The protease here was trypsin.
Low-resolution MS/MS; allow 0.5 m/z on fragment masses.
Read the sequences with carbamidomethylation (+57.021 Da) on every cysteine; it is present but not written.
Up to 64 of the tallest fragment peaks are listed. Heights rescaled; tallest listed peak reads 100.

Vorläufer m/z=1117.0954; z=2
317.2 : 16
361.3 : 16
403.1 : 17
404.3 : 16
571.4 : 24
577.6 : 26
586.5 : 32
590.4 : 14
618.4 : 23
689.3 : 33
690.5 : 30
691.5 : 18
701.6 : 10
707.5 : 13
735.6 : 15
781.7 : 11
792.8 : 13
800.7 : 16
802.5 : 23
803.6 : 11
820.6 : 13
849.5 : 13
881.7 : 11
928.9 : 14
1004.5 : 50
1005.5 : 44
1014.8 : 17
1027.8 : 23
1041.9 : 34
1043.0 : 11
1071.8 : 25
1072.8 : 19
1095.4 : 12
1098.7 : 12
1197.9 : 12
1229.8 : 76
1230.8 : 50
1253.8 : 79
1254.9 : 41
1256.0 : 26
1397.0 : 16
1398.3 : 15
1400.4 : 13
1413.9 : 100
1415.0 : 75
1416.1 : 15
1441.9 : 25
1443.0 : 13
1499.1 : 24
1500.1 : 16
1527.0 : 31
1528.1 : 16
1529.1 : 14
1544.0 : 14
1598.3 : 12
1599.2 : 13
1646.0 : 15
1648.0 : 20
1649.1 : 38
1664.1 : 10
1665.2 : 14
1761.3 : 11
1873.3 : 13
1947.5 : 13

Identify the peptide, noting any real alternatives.
TIEEYAICPDLKVDLGVLGK
Confidence: 99%

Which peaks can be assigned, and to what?
* 586.5 = y6
* 618.4 = b5-H2O
* 689.3 = b6-H2O
* 701.6 = y7
* 707.5 = b6
* 800.7 = y8
* 802.5 = b7-H2O
* 803.6 = b7-H2O iso1
* 820.6 = b7
* 1041.9 = y10
* 1043.0 = y10 iso1
* 1253.8 = y12
* 1254.9 = y12 iso1
* 1397.0 = y13-NH3
* 1413.9 = y13
* 1415.0 = y13 iso1
* 1527.0 = y14
* 1528.1 = y14 iso1
* 1648.0 = b14

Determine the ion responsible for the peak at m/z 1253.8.
m/z 1253.8 is due to y12, that is, the last 12 residues (PDLKVDLGVLGK), charge 1+.